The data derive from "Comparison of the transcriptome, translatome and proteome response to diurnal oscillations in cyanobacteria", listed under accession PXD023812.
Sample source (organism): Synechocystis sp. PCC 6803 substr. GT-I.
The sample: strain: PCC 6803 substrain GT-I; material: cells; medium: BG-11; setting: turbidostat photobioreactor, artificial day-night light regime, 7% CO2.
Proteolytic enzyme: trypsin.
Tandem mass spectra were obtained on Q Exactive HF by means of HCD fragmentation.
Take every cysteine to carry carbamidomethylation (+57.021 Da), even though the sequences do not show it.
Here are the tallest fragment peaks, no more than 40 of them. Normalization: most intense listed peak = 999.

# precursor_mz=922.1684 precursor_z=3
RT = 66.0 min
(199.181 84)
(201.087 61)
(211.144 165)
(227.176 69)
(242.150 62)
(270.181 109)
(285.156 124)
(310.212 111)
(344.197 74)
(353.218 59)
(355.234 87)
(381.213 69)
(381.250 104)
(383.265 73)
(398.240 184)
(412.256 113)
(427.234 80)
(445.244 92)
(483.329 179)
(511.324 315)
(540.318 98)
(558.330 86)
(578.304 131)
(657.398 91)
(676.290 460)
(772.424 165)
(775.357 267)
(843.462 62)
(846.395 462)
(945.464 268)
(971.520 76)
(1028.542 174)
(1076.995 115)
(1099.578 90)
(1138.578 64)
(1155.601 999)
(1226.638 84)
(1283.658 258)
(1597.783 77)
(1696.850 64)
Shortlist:
1. ILQGVPVFTIVDAQGAPLVAVGNDNEK (confident, 99%)
Theoretical neutral mass: 2763.4807 Da
Error: +1.0 ppm
Explained intensity: 84%
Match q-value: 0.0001
Protein match: Slr0924 protein (slr0924, Q55386)
Taxon: Synechocystis sp.
Peak annotations: 1155.60 -> y11, 846.40 -> y8, 676.29 -> y6, 511.32 -> b5, 945.46 -> y9, 775.36 -> y7, 1283.66 -> y13, 398.24 -> LQGV internal, 483.33 -> a5, 211.14 -> PL internal, 578.30 -> y11++, 285.16 -> QGV internal, 412.26 -> b4, 310.21 -> PLV internal, 270.18 -> VAV internal, 381.25 -> APLV internal, 445.24 -> PVFT internal, 657.40 -> PVFTIV internal, 355.23 -> b3, 558.33 -> PVFTI internal, 199.18 -> a2, 1226.64 -> y12, 1597.78 -> y16, 344.20 -> PVF internal, 383.27 -> LVAV internal, 227.18 -> b2, 1138.58 -> y11-NH3, 1696.85 -> y17, 242.15 -> LQ internal, 353.22 -> GVPV internal